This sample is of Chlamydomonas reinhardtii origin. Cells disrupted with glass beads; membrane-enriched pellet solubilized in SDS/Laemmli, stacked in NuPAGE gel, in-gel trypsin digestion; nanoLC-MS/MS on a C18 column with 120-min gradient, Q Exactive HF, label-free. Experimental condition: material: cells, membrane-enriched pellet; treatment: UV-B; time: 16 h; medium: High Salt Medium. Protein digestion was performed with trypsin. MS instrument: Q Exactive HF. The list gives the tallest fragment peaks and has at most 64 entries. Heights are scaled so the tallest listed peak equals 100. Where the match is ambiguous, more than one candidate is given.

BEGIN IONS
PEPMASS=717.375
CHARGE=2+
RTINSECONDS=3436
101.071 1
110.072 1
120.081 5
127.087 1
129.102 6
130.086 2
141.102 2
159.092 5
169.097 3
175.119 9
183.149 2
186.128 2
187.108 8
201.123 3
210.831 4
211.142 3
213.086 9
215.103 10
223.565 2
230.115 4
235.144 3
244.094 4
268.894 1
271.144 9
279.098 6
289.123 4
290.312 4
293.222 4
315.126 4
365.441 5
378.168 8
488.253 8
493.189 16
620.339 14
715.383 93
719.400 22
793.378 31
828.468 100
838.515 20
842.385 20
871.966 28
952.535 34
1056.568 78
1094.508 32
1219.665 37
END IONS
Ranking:
* DVYDIIVQNAQR	very strong
Modified residues: none; Matched intensity: 56%; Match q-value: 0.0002; Order not shown by the fragments: D1-V2, V7-Q8, N9-Q11
Ion assignments: 101.071 Q immonium, 175.119 y1, 187.108 a2, 215.103 b2, 279.098 internal YD, 378.168 b3, 488.253 y4, 493.189 b4, 715.383 y6, 828.468 y7, 1056.568 y9, 1219.665 y10